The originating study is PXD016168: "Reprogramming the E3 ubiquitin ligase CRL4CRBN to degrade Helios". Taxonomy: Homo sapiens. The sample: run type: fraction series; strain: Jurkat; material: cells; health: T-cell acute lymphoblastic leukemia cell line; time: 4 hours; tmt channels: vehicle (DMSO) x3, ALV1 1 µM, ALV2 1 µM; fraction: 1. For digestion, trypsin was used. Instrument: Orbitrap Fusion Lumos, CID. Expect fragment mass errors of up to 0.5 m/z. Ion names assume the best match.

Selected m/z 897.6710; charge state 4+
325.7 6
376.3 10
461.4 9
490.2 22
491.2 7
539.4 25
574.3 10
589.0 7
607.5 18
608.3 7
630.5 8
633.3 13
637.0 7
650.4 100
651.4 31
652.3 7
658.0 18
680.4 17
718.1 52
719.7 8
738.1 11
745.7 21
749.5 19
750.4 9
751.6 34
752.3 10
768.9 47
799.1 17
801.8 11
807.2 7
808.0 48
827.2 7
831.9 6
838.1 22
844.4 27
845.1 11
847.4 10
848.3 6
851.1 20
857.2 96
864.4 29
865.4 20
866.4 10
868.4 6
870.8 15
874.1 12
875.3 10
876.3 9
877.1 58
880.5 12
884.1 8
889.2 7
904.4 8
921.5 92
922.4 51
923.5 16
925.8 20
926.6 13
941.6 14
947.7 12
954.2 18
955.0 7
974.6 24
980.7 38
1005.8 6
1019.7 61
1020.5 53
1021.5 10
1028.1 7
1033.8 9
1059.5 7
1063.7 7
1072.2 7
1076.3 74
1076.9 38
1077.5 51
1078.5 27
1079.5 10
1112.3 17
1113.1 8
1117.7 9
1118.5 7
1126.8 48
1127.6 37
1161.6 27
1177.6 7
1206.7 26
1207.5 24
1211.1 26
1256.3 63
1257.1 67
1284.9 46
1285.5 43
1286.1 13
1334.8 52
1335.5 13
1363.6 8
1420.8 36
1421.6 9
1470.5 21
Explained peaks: {"y1+": 376.3, "y2+": 490.2, "y3+": 650.4, "y3++": 325.7, "y4+": 749.5, "y5+": 864.4, "y6+": 921.5, "y6++": 461.4, "y7+": 1020.5, "y8+": 1077.5, "y8++": 539.4, "y9++": 589.0, "b3+": 574.3, "b8++": 607.5, "b9++": 658.0, "b10++": 738.1, "b14++": 954.2, "b15++": 1019.7, "b16++": 1076.3, "b17++": 1126.8, "b18++": 1206.7, "b19++": 1256.3, "b20++": 1284.9, "y5-NH3+": 847.4, "y6-NH3+": 904.4, "y8-H2O+": 1059.5, "b17-H2O++": 1117.7, "y3-NH3+ or a4+": 633.3, "y2+ iso1": 491.2, "y3+ iso1": 651.4, "y4+ iso1": 750.4, "y5-NH3+ iso1": 848.3, "y5+ iso1": 865.4, "y6+ iso1": 922.4, "y7+ iso1": 1021.5, "y8+ iso1": 1078.5}
Proposed sequence: [TMT6plex]-NDDSRPWLTC[Carbamidomethyl]SC[Carbamidomethyl]QGMLTC[Carbamidomethyl]VGVGDVC[Carbamidomethyl]NK[TMT6plex]
Confidence in the match: 99%
Alternatives: none close
Modified residues: a TMT 6/10/11-plex tag on the N-terminus, carbamidomethylation on C10, carbamidomethylation on C12, carbamidomethylation on C18, carbamidomethylation on C25 and a TMT 6/10/11-plex tag on K27
Elemental formula: C141[13C]8H241N41[15N]2O49S5
Mass error: +1.3 ppm
Intensity explained: 45%
Cleavages seen: 17 of 26
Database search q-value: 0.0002
Taxon: Homo sapiens
Observed mass: 3586.655 Da